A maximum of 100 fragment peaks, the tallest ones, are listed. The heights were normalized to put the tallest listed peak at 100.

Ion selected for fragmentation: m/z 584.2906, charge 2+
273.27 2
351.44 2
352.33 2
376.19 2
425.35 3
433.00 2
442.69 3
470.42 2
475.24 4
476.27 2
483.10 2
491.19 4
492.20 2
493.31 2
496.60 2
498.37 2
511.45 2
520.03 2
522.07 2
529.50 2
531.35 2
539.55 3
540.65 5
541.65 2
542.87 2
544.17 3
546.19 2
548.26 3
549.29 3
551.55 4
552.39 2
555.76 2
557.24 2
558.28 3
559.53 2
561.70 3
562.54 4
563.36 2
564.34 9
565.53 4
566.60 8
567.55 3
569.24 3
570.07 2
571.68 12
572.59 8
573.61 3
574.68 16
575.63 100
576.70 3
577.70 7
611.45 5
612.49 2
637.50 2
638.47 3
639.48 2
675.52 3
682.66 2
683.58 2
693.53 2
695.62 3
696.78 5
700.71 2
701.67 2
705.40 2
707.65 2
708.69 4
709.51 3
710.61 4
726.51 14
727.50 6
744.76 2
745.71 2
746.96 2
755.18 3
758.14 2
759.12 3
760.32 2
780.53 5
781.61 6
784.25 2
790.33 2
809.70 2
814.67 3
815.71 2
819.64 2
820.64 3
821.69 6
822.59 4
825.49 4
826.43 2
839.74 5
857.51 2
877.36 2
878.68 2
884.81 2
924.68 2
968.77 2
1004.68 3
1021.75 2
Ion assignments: 726.51 -> y6; 839.74 -> y7 +I; 968.77 -> y8 +E; 821.69 -> y7-18; 425.35 -> b4-17; 1004.68 -> b9-17; 575.63 -> parent-18^2; 727.50 -> y6 13C
Candidates, best first:
- QAEIDAM[Oxidation]VFK | 0.99
Mods: oxidation on M7
Monoisotopic mass: 1166.5642 Da
Explained intensity: 33%
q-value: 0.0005
Neutral mass: 1166.567 Da

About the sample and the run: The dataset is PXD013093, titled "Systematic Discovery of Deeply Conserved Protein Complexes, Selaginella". Species: Selaginella moellendorffii. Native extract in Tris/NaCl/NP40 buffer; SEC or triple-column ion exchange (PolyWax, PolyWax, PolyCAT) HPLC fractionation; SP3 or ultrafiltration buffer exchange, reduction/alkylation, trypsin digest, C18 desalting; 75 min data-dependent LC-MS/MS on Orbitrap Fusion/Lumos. Conditions of this sample: run type: fraction series; material: green tissue; extract: native protein extract, size exclusion chromatography; fraction: SEC fraction 06. Digestion enzyme: trypsin. The experiment used Orbitrap Fusion Lumos as its mass spectrometer. Fragment tolerance: 0.5 m/z.